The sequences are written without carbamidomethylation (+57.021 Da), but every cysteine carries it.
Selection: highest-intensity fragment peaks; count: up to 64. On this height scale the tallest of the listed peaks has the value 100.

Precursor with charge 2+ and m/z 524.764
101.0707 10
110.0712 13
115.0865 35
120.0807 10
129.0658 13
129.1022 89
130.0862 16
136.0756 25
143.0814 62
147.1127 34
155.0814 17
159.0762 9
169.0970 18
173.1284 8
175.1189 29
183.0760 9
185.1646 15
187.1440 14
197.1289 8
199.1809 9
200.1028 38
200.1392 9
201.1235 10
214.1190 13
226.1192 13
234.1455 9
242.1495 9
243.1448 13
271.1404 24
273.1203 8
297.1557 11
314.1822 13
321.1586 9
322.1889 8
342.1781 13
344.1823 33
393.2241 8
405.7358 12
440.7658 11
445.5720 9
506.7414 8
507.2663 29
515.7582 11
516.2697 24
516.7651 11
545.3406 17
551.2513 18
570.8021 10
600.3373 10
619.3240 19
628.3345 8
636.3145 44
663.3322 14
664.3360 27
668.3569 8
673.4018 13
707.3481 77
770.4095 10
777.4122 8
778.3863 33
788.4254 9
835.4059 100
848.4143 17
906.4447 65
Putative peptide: AAAGAAENAFR
Certainty: very high
Share of listed intensity explained: 50% | Bonds covered: 9 of 10 | Measured neutral mass: 1047.513 Da | Cleavage: one end was not made by the enzyme
Peak assignments:
101.0707: internal-AG-28
115.0865: a2
120.0807: imm F
129.0658: internal-AG
143.0814: b2
175.1189: y1
200.1028: internal-AAG
214.1190: b3
243.1448: a4
271.1404: b4
314.1822: a5
322.1889: y2
342.1781: b5
393.2241: y3
507.2663: y4
515.7582: prec-18^2+
636.3145: y5
707.3481: y6
778.3863: y7
835.4059: y8
906.4447: y9

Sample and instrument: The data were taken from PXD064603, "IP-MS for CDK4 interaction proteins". This sample is of Homo sapiens origin. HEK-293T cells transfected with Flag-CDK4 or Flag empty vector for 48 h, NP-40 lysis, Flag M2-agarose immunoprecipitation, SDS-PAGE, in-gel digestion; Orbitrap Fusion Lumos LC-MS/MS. Sample conditions: strain: HEK-293T; material: cells; genotype: Flag empty vector; treatment: anti-Flag immunoprecipitation; time: 48 h after transfection; extract: Flag M2-agarose pull-down, SDS-PAGE. Proteolysis was carried out with trypsin. Note that the data were acquired on Orbitrap Fusion Lumos with HCD fragmentation.